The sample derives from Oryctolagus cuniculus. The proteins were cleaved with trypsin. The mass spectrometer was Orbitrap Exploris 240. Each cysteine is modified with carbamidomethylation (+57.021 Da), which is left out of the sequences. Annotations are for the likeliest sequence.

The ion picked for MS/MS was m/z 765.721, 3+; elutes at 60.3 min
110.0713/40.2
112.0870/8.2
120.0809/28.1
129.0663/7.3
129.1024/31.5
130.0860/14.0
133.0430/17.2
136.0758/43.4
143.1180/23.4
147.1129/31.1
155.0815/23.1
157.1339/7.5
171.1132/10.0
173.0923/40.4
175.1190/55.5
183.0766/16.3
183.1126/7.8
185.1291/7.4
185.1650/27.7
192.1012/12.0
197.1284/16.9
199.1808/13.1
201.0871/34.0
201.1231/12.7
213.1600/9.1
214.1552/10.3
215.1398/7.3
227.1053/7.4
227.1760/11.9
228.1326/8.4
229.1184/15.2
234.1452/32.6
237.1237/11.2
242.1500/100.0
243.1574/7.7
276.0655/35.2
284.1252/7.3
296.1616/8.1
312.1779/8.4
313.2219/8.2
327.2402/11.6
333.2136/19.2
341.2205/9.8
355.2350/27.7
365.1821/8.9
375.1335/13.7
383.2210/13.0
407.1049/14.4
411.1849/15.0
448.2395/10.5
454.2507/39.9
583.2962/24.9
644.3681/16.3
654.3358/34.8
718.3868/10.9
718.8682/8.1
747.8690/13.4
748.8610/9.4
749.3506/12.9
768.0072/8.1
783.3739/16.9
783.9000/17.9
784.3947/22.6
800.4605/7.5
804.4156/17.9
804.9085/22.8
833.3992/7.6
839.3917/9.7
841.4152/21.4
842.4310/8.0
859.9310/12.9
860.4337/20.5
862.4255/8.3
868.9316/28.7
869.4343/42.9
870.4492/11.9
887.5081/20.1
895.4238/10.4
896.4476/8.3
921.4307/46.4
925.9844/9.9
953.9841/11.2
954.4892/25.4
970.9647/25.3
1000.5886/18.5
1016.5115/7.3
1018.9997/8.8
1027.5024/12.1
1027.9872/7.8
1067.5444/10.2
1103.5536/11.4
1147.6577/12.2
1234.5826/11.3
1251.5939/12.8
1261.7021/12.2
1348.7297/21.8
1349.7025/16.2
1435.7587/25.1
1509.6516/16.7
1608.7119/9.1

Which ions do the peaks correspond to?
  147.1129 y1
  234.1452 y2
  333.2136 y3
  448.2395 y4
  644.3681 y6
  800.4605 y7
  887.5081 y8
  1000.5886 y9
  1147.6577 y10
  1261.7021 y11
  1348.7297 y12
  1435.7587 y13
  718.3868 y13 2+
  783.9000 y14 2+
  841.4152 y15 2+
  921.4307 y16 2+
  970.9647 y17 2+
  1027.5024 y18 2+
  129.0663 b2
  242.1500 b3
  355.2350 b4
  129.1024 y1-H2O
  130.0860 y1-NH3
  1018.9997 y18-NH3 2+
  214.1552 a3
  327.2402 a4
  375.1335 int. VCD
  407.1049 int. CDM
  112.0870 imm. R-NH3
  120.0809 imm. F
  133.0430 imm. C(cam)
  784.3947 y14 2+ iso1

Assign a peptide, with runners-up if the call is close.
#1 GAILVCDMSSNFLSRPVDVSK, high